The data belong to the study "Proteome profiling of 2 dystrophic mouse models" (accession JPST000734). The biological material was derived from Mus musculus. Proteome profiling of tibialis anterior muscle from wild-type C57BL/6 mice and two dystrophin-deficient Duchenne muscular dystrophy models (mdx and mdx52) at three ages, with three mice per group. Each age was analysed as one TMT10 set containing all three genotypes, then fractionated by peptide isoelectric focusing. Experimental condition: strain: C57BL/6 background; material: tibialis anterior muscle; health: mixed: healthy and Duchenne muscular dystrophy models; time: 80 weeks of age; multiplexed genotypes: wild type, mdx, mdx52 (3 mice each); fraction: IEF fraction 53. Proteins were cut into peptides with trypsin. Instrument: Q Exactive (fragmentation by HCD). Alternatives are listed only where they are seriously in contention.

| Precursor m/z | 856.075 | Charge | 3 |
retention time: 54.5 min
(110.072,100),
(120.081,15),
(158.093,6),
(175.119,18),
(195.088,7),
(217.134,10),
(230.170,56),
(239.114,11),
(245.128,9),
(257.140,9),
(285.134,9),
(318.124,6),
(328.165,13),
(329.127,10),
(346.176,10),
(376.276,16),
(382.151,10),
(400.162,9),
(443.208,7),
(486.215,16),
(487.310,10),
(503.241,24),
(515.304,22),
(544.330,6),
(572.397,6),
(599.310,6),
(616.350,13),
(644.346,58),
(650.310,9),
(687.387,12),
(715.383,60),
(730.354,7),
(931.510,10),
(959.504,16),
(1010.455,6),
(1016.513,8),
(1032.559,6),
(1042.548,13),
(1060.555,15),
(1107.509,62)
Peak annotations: 175.119 -> y1+ +R; 503.241 -> y4+ +PAC(+57.02); 650.310 -> y5+ +F; 1010.455 -> y8+ +SC(+57.02)L; 1107.509 -> y9+ +P; 515.304 -> b2+ +(+229.16)-GK(+100.02); 644.346 -> b3+ +E; 715.383 -> b4+ +A; 959.504 -> b6+ +PF; 1060.555 -> b7+ +T; 599.310 -> b8++ +H; 730.354 -> b10++ +FD; 158.093 -> y1-NH3+; 318.124 -> y2-NH3+; 486.215 -> y4-NH3+; 1042.548 -> b7-H2O+; 487.310 -> a2+; 616.350 -> a3+; 687.387 -> a4+; 931.510 -> a6+; 1032.559 -> a7+; 217.134 -> int. PF-CO; 239.114 -> int. TH; 245.128 -> int. PF; 257.140 -> int. HF-CO; 285.134 -> int. HF; 328.165 -> int. PFT-H2O; 329.127 -> int. PAC(+57.02); 346.176 -> int. PFT; 400.162 -> int. HFD; 110.072 -> H immonium; 120.081 -> F immonium; 230.170 -> intact tag
Assignment: (+229.16)-GK(+100.02)EAPFTHFDPSC(+57.02)LFPAC(+57.02)R
Conf.: probable, 90%
Share of listed intensity explained: 92%
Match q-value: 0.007
Source protein: Carbonic anhydrase 3 (Ca3, P16015)
Location: 170-188
Species: Mus musculus
Neutral mass: 2565.203 Da
Order taken from the database: G1-K2, P5-F6, F9-D10, S12-L14, P16-C18